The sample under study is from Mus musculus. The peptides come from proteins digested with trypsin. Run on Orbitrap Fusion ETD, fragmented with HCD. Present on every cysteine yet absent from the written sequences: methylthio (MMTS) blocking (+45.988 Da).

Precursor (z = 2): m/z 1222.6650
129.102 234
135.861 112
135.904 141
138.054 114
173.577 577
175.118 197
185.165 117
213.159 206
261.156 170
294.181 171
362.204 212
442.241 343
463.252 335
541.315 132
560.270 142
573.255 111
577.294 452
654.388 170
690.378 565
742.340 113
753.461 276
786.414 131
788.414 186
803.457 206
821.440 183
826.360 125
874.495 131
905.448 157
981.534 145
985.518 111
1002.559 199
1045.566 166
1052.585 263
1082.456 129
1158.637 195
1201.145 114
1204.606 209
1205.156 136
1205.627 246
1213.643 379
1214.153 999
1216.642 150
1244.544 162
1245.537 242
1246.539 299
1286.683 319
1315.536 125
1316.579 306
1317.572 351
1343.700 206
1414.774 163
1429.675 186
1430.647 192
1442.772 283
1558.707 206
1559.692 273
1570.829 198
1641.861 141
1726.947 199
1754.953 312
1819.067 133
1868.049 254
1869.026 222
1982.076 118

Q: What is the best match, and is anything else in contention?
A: {"GRLDVLVNNAYAGVQAILNTTNK": "very strong"}

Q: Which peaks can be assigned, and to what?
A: 129.10 is y1-H2O, 185.17 is int(VL-CO), 213.16 is int(VL), 261.16 is y2, 362.20 is y3, 442.24 is b4, 463.25 is y4, 541.32 is b5, 560.27 is y5-NH3, 577.29 is y5, 654.39 is b6, 690.38 is y6, 753.46 is b7, 803.46 is y7, 821.44 is b16^2, 874.50 is y8, 981.53 is b9, 985.52 is y9-NH3, 1002.56 is y9, 1052.59 is b10, 1158.64 is y11, 1213.64 is prec-H2O^2, 1214.15 is prec-NH3^2, 1286.68 is b12, 1343.70 is b13, 1414.77 is a14, 1442.77 is b14, 1570.83 is b15, 1641.86 is b16, 1726.95 is a17, 1754.95 is b17, 1868.05 is b18, 1982.08 is b19

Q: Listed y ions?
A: y2, y3, y4, y5, y6, y7, y8, y9 and y11.

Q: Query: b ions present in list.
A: b4, b5, b6, b7, b9, b10, b12, b13, b14, b15, b16, b17, b18 and b19.

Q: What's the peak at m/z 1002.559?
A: Ion y9 is the peak at m/z 1002.559: the last 9 residues (QAILNTTNK), charge 1+.

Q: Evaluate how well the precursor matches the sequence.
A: The calculated m/z equals 1222.6664; accordingly, the error equals -1.2 ppm.